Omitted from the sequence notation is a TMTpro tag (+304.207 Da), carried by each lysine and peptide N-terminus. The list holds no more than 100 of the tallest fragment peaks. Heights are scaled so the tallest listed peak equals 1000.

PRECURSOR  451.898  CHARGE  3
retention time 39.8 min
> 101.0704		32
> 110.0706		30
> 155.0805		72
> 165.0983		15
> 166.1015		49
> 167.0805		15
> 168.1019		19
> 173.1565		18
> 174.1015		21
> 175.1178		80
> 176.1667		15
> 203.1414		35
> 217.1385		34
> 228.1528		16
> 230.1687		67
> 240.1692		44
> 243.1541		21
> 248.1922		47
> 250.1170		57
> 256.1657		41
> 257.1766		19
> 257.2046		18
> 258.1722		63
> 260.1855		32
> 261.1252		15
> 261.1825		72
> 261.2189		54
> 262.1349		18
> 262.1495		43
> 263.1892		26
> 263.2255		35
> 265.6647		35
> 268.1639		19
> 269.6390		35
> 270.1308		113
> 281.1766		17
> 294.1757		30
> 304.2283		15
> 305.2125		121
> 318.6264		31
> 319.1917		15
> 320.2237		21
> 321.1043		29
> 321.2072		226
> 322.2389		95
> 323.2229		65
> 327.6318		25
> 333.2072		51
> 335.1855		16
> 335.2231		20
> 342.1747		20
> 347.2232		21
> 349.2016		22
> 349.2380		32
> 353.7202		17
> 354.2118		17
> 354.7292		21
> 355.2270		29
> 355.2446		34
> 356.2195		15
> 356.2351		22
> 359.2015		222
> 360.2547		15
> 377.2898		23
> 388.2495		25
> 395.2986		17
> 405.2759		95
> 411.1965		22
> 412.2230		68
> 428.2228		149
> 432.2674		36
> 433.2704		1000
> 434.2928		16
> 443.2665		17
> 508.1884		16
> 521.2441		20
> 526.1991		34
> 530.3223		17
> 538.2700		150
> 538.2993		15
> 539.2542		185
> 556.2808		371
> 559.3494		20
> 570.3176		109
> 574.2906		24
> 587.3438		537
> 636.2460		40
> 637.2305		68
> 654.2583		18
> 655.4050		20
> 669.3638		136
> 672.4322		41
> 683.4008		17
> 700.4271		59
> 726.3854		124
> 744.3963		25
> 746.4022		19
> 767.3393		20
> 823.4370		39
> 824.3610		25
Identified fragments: 433.27 (b1) | 587.34 (b3) | 556.28 (y5-H3PO4) | 359.20 (y3) | 428.22 (y4-H3PO4) | 669.36 (y6-H3PO4) | 726.39 (y7-H3PO4) | 305.21 (tag ion) | 570.32 (b3-NH3) | 405.28 (a1) | 175.12 (y1) | 155.08 (int PG) | 412.22 (y8-H3PO4++) | 637.23 (y5-NH3) | 700.43 (b4) | 262.15 (y2) | 672.43 (a4) | 636.25 (y5-H2O) | 823.44 (y8-H3PO4) | 526.20 (y4) | 101.07 (Imm-Q) | 318.63 (y5-H2O++) | 327.63 (y5++) | 824.36 (y7) | 559.35 (a3) | 342.17 (y3-NH3) | 767.34 (y6) | 268.16 (int PGI) | 654.26 (y5) | 530.32 (b2) | 683.40 (b4-NH3) | 335.19 (y6-H3PO4++) | 508.19 (y4-H2O)
Candidate: QPGIQS[Phospho]PSR
Reliability: firm
Mods: phosphorylation on S6
Formula: C48[13C]7H94N15[15N]2O20P
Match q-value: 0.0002
Precursor neutral mass: 1352.672 Da
Order not fixed by the main ion series: none

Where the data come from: Sample conditions: fraction: 5. The digest was prepared with trypsin. Frag. method: HCD.